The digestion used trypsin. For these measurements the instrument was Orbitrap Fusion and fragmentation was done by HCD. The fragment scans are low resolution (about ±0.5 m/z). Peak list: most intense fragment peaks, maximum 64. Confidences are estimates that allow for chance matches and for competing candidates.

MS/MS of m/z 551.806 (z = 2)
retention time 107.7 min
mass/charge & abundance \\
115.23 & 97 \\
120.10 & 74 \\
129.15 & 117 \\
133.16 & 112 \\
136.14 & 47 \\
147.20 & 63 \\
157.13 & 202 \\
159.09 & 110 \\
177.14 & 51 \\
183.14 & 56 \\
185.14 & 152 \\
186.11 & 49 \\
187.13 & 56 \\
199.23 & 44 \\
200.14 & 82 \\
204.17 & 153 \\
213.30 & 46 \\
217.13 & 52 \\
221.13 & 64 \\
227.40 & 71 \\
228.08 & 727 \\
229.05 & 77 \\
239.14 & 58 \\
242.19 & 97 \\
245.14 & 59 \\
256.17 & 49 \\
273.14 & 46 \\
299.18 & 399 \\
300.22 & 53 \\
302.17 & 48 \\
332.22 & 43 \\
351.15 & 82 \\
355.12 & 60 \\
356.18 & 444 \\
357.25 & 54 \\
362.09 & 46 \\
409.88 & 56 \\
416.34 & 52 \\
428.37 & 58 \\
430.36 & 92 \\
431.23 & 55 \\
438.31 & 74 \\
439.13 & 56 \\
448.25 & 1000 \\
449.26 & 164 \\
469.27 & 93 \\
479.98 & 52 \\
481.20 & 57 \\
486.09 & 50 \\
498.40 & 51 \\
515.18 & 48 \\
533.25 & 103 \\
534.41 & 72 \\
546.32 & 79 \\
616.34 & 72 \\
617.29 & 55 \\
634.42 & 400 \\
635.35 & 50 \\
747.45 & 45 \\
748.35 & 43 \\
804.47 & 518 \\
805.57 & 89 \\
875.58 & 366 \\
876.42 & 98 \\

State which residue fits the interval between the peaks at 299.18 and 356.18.
Difference 57.00, in line with glycine (G) (residue mass 57.02).

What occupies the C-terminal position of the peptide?
Lysine (K)

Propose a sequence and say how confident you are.
(carb)-AIAGIWPFGK
Probability: 90%

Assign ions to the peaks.
115.23 (b1) | 120.10 (immonium F) | 129.15 (y1-H2O) | 147.20 (y1) | 159.09 (immonium W) | 187.13 (y2-NH3) | 200.14 (a2) | 204.17 (y2) | 228.08 (b2) | 299.18 (b3) | 351.15 (y3) | 356.18 (b4) | 357.25 (b4 M+1) | 438.31 (y8^2) | 448.25 (y4) | 449.26 (y4 M+1) | 469.27 (b5) | 616.34 (y5-H2O) | 634.42 (y5) | 635.35 (y5 M+1) | 747.45 (y6) | 804.47 (y7) | 805.57 (y7 M+1) | 875.58 (y8) | 876.42 (y8 M+1)

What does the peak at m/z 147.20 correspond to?
m/z 147.20 is labelled y1, which refers to the last residue (K), charge 1+.

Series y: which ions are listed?
y1, y2, y3, y4, y5, y6, y7 and y8.